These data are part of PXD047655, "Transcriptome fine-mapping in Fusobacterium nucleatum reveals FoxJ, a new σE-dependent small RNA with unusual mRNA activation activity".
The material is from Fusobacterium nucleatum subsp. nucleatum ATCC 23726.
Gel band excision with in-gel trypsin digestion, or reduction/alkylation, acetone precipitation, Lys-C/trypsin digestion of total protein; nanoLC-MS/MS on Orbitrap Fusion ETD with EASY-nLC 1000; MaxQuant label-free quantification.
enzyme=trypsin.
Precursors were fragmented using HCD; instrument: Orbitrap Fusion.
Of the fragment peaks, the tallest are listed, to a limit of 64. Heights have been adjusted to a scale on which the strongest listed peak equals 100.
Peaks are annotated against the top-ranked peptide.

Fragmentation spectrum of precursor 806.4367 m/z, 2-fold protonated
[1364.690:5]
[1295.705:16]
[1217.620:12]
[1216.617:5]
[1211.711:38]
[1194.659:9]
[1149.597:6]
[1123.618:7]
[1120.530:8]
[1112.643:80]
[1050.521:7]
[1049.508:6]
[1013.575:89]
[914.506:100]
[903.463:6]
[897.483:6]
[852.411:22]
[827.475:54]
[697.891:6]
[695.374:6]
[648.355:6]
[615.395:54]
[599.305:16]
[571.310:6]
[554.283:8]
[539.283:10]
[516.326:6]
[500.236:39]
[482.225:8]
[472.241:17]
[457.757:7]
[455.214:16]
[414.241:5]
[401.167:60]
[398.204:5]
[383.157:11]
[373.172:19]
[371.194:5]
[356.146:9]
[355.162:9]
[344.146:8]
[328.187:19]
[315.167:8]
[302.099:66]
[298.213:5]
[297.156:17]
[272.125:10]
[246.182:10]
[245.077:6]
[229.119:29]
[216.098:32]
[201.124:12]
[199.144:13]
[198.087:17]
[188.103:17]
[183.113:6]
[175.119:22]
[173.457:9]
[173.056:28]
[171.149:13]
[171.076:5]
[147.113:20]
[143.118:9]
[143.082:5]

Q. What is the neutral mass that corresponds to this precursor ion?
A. The value is 1610.859 Da, the product of (m/z − 1.00728) and 2.

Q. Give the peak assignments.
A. y1+ (175.12) | y5+ (516.33) | y6+ (615.40) | y8+ (827.48) | y8++ (414.24) | y9+ (914.51) | y9++ (457.76) | y10+ (1013.58) | y11+ (1112.64) | y12+ (1211.71) | b2+ (173.06) | b3+ (302.10) | b4+ (401.17) | b5+ (500.24) | b6+ (599.31) | y9-NH3+ (897.48) | b4-H2O+ (383.16) | b5-H2O+ (482.23) | a4+ (373.17) | a5+ (472.24) | a6+ (571.31) | int(VV-CO) (171.15) | int(VV) (199.14) | int(EV-CO) (201.12) | int(EV) (229.12) | int(DE) (245.08) | int(DVG) (272.13) | int(VVV) (298.21) | int(EVV) (328.19) | int(DEV) (344.15)

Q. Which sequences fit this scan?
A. GDEVVVVSPDVGGVKR
Estimated probability: 99%

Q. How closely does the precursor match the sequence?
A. The expected m/z is 806.4387, making the error -2.4 ppm.

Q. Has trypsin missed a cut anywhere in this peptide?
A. Count: 1. Location: after K15.

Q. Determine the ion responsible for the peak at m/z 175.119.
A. The peak at m/z 175.119 is assigned to y1+, which represents the last residue (R), charge 1+.